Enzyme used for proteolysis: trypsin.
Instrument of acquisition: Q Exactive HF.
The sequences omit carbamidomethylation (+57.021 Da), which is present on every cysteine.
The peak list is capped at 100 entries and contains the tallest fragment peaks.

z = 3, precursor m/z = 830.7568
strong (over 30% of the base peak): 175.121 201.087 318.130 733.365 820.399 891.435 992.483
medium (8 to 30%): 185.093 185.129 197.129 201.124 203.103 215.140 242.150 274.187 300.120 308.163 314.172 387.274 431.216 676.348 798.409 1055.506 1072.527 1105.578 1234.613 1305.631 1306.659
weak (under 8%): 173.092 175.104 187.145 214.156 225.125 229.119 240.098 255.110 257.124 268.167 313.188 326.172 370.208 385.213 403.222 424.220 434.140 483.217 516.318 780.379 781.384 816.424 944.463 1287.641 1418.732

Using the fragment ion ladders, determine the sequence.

Precursor at m/z 830.7568 and 3+, hence neutral mass 2489.249 Da.

y series from the C-terminal end, starting value H2O + H+ (19.018):
y1 175.121: +156.103 = R
y2 274.187: +99.066 = V
y3 387.274: +113.087 = L/I
y4 516.318: +129.044 = E
y5 676.348: +160.030 = C(+57.02)
y6 733.365: +57.017 = G
y7 820.399: +87.034 = S
y8 891.435: +71.036 = A
y9 992.483: +101.048 = T
y10 1105.578: +113.095 = L/I
y11 1234.613: +129.035 = E
y12 1305.631: +71.018 = A
y13 1418.732: +113.101 = L/I
Whole peptide (MH+) minus the last y ion: 1071.52 = an unresolved gap

Reading from the N-terminal end, the b series starts at a proton (1.007):
b2 203.103: +202.096 = perhaps A + M, or T + T (order unknown)
b3 318.130: +115.027 = D
b4 431.216: +113.086 = L/I
b(n) 944.463: +513.247 = an unresolved gap
b(n) 1072.527: +128.064 = Q

These singly charged ions give only part of the sequence: <gap 202.096>DL<gap 513.247>QLAELTASGCELVR. I and L are not distinguished.

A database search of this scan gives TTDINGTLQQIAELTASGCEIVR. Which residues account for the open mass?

- TT: calculated 202.095, observed 202.096
- NGTLQ: calculated 513.255, observed 513.247
Total: 2489.243 Da calculated, 2489.249 Da from the precursor.

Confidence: 0.99
Peak labels: 173.092 is int(TA), 175.104 is a(2), 175.121 is y(1), 185.093 is b(2)-H2O, 185.129 is int(IA), 187.145 is int(TL-CO), 197.129 is int(TL-H2O), 201.087 is int(AE), 201.124 is int(DI-CO), 203.103 is b(2), 214.156 is int(LQ-CO), 215.140 is int(TL), 229.119 is int(DI), 242.150 is int(LQ), 257.124 is int(QQ), 274.187 is y(2), 300.120 is b(3)-H2O, 313.188 is int(QIA), 314.172 is int(IAE), 318.130 is b(3), 370.208 is int(LQQ), 387.274 is y(3), 403.222 is a(4), 431.216 is b(4), 516.318 is y(4), 676.348 is y(5), 733.365 is y(6), 798.409 is b(8)-H2O, 820.399 is y(7), 891.435 is y(8), 944.463 is b(9), 992.483 is y(9), 1055.506 is b(10)-NH3, 1072.527 is b(10), 1105.578 is y(10), 1234.613 is y(11), 1287.641 is y(12)-H2O, 1305.631 is y(12), 1418.732 is y(13)